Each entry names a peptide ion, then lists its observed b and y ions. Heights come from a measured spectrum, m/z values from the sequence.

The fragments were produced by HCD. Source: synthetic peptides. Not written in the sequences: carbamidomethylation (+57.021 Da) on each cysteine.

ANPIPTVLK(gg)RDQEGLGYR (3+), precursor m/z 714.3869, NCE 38
175.119   11.00 [y1]
186.087   26.00 [b2]
283.140   11.00 [b3]
338.182   1.00 [y2]
395.204   2.00 [y3]
396.224   1.00 [b4]
547.273   2.00 [y9++]
565.309   9.00 [y5]
668.342   4.00 [y10++]
694.352   2.00 [y6]
724.884   5.00 [y11++]
774.418   7.00 [y12++]
822.410   14.00 [y7]
824.942   10.00 [y13++]
873.468   100.00 [y14++]
873.979   66.02 [b15++]
930.010   3.00 [y15++]
937.437   6.00 [y8]
978.537   18.99 [y16++]

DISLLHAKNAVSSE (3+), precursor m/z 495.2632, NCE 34
148.060   100.00 [y1]
229.118   38.09 [b2]
235.092   61.91 [y2]
316.150   4.76 [b3]
322.124   19.04 [y3]
471.736   19.04 [y9++]
528.278   9.52 [y10++]
628.336   28.56 [y12++]
805.405   9.52 [y8]
942.464   4.76 [y9]

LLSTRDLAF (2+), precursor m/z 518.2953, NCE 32
166.086   32.01 [y1]
227.175   9.00 [b2]
237.123   6.00 [y2]
621.336   2.00 [y5]
686.383   11.00 [b6]
722.383   7.00 [y6]
799.467   9.00 [b7]
809.415   100.00 [y7]
870.504   17.00 [b8]
922.499   18.01 [y8]

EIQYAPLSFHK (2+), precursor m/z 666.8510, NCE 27
147.113   5.00 [y1]
243.134   10.00 [b2]
284.172   10.00 [y2]
364.708   7.00 [y6++]
371.193   26.00 [b3]
400.227   2.00 [y7++]
431.240   4.00 [y3]
481.758   2.00 [y8++]
518.272   9.00 [y4]
534.256   8.00 [b4]
545.788   15.00 [y9++]
602.330   3.00 [y10++]
605.293   7.00 [b5]
631.356   3.00 [y5]
728.409   100.00 [y6]
799.446   48.00 [y7]
962.509   54.98 [y8]
1090.568   17.00 [y9]